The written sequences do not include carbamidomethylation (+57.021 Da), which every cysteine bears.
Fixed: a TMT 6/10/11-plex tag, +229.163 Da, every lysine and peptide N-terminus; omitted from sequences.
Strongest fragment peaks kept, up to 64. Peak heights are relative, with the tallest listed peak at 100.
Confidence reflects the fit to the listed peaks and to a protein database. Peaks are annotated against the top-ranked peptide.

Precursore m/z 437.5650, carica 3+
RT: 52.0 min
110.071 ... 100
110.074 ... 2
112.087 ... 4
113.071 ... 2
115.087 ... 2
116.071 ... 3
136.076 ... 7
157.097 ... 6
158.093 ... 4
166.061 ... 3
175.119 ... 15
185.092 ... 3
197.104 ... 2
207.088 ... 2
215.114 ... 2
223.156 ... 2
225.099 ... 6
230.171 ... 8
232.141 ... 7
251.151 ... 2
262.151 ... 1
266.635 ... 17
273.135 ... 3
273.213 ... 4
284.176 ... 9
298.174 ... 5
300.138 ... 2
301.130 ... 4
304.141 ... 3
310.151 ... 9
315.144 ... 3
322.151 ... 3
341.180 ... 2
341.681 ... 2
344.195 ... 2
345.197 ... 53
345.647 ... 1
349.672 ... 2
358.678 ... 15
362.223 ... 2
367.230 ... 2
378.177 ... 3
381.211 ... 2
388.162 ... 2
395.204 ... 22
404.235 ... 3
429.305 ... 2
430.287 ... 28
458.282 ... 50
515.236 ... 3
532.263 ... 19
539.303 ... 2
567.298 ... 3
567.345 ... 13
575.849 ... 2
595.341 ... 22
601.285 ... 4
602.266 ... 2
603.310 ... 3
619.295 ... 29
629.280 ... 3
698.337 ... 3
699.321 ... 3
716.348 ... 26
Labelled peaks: 110.07 [immonium H], 112.09 [immonium R-NH3], 136.08 [immonium Y], 157.10 [internal PS-CO], 158.09 [y1-NH3], 175.12 [y1], 185.09 [internal PS], 197.10 [internal SH-CO], 207.09 [internal SH-H2O], 215.11 [y2-NH3], 223.16 [internal IH-CO], 225.10 [internal SH], 230.17 [cleaved tag], 232.14 [y2], 251.15 [internal IH], 266.64 [y4 2+], 273.14 [internal HY-CO], 298.17 [b3 2+], 301.13 [internal HY], 304.14 [internal HPS-H2O], 310.15 [y5 2+], 322.15 [internal HPS], 345.20 [b1], 349.67 [y6-H2O 2+], 358.68 [y6 2+], 378.18 [y3-NH3], 381.21 [b5-H2O 2+], 388.16 [internal SHY], 395.20 [y3], 430.29 [a2], 458.28 [b2], 515.24 [y4-NH3], 532.26 [y4], 567.35 [a3], 595.34 [b3], 601.29 [y5-H2O], 602.27 [y5-NH3], 619.30 [y5], 698.34 [y6-H2O], 699.32 [y6-NH3], 716.35 [y6]
Proposed peptide: DIHPSHYGR (99%)
Elemental formula: C55[13C]4H88N17[15N]O16 | Precursor mass error: +0.1 ppm | Intensity explained: 89% | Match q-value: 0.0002 | Precursor neutral mass: 1309.673 Da | Residues whose order the peaks leave open: none

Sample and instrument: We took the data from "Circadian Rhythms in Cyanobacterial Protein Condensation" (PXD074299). The sample was taken from Synechococcus elongatus PCC 7942 = FACHB-805. Proteins were digested with trypsin. MS/MS on Orbitrap Fusion Lumos, fragmentation by HCD.